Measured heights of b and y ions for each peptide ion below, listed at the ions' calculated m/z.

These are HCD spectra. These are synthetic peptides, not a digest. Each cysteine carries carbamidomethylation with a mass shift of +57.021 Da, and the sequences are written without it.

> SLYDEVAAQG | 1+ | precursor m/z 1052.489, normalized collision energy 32
201.123 639 b2
204.098 340 y2
275.135 180 y3
346.172 290 y4
364.187 290 b3
445.241 80 y5
479.214 779 b4
574.283 70 y6
608.256 999 b5
689.310 519 y7
707.325 509 b6
778.362 370 b7
849.399 150 b8
977.457 60 b9

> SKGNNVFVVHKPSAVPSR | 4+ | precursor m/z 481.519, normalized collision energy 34
175.119 90 y1
180.106 90 y3++
216.134 50 b2
251.124 20 b5++
262.151 50 y2
300.659 30 b6++
357.201 40 y7++
359.204 460 y3
359.877 10 y10+++
387.199 30 b4
421.248 70 y8++
441.923 20 y12+++
458.272 40 y4
489.778 150 y9++
501.242 300 b5
512.960 20 y14+++
529.309 30 y5
539.312 110 y10++
588.846 160 y11++
600.310 200 b6
616.341 60 y6
662.380 230 y12++
711.914 20 y13++
713.394 999 y7
733.399 20 b14++
747.378 60 b7
841.489 170 y8
846.447 30 b8
945.515 10 b9
978.548 50 y9
1077.616 10 y10

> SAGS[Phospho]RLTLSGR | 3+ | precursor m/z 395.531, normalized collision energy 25
159.076 859 b2
175.119 90 y1
216.098 50 b3
216.632 60 y4++
232.140 120 y2
267.156 20 y5++
270.102 30 b5++
319.172 999 y3
377.168 70 b7++
401.748 80 y7++
432.257 889 y4
485.247 80 y8++
513.758 240 y9++
533.304 340 y5
539.197 50 b5
549.277 380 y10++
646.388 100 y6
652.281 110 b6
753.329 70 b7

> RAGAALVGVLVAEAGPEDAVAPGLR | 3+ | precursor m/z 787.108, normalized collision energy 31
175.119 120 y1
320.200 30 b7++
345.224 30 y3
348.711 180 b8++
398.245 579 b9++
427.241 30 b5
442.277 859 y4
454.787 789 b10++
504.322 500 b11++
512.775 240 y10++
513.314 569 y5
539.840 210 b12++
541.285 30 y11++
576.804 20 y12++
604.362 70 b13++
612.383 250 y6
639.394 150 b7
639.880 20 b14++
683.420 330 y7
696.415 420 b8
795.484 829 b9
798.447 250 y8
874.471 20 b19++
908.568 689 b10
927.489 100 y9
959.523 30 b21++
1007.636 290 b11
1024.542 809 y10
1078.673 180 b12
1081.564 999 y11
1152.601 360 y12
1207.716 170 b13
1278.753 180 b14
1281.643 190 y13
1335.774 300 b15
1352.680 190 y14
1451.749 50 y15
1564.833 20 y16

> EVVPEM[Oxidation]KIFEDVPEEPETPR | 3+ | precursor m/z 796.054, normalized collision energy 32
175.119 10 y1
229.118 480 b2
272.172 60 y2
300.161 40 y5++
328.187 90 b3
373.219 60 y3
477.730 480 y8++
599.315 450 y5
667.321 40 b11++
728.357 210 y6
829.412 20 b7
857.400 150 y7
916.940 70 y15++
954.453 999 y8
1007.472 90 b17++
1029.988 110 y17++
1053.521 60 y9
1079.522 30 y18++
1106.522 110 b19++
1168.548 50 y10
1297.591 30 y11
1333.634 50 b11
1444.659 40 y12

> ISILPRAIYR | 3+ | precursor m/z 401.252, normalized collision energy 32
175.119 100 y1
201.123 130 b2
388.232 100 y6++
444.774 100 y7++
501.316 280 y8++
522.303 40 y4
544.832 999 y9++
751.482 10 b7
775.457 20 y6